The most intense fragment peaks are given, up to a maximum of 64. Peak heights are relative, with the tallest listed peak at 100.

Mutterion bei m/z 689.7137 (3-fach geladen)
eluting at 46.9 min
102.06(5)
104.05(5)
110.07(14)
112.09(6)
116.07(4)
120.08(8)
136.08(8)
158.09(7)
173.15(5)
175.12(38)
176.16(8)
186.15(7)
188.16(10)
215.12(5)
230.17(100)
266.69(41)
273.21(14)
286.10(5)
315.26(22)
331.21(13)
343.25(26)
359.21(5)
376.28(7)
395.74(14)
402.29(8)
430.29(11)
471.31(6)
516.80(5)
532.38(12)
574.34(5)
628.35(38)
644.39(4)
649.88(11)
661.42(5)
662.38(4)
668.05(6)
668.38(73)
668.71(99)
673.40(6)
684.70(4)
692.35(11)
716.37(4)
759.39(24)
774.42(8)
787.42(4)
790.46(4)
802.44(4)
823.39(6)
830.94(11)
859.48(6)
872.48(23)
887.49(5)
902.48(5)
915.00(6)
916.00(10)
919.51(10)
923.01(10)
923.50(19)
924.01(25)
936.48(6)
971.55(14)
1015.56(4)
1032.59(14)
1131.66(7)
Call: (+229.16)-LSM(+15.99)DMLVLEEEK(+229.16)R [95%]
Mods: a TMT 6/10/11-plex tag on the N-terminus, oxidation on M3 and a TMT 6/10/11-plex tag on K12 | Molecular formula: C83[13C]8H157N19[15N]2O28S2 | Mass error: +1.7 ppm | Intensity explained: 72% | Backbone bonds with an ion: 11 of 12 | Observed mass: 2066.119 Da
Fragment assignments:
m/z 175.12: y1
m/z 532.38: y2
m/z 266.69: y2^2
m/z 661.42: y3
m/z 331.21: y3^2
m/z 790.46: y4
m/z 395.74: y4^2
m/z 919.51: y5
m/z 1032.59: y6
m/z 516.80: y6^2
m/z 1131.66: y7
m/z 343.25: b1
m/z 430.29: b2
m/z 692.35: b4
m/z 823.39: b5
m/z 936.48: b6
m/z 158.09: y1-NH3
m/z 644.39: y3-NH3
m/z 902.48: y5-NH3
m/z 1015.56: y6-NH3
m/z 628.35: b4-CH4SO
m/z 759.39: b5-CH4SO
m/z 872.48: b6-CH4SO
m/z 971.55: b7-CH4SO
m/z 315.26: a1
m/z 402.29: a2
m/z 668.38: precursor-CH4SO^3
m/z 102.06: imm. E
m/z 104.05: imm. M
m/z 112.09: imm. R-NH3
m/z 230.17: cleaved tag
m/z 668.71: precursor-CH4SO^3 13C

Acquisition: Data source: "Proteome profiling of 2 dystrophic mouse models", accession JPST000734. Species sampled: Mus musculus. Experimental condition: strain: C57BL/6 background; material: tibialis anterior muscle; health: mixed: healthy and Duchenne muscular dystrophy models; time: 80 weeks of age; multiplexed genotypes: wild type, mdx, mdx52 (3 mice each); fraction: IEF fraction 44. The proteins were cleaved with trypsin. MS instrument: Q Exactive | fragmentation: HCD.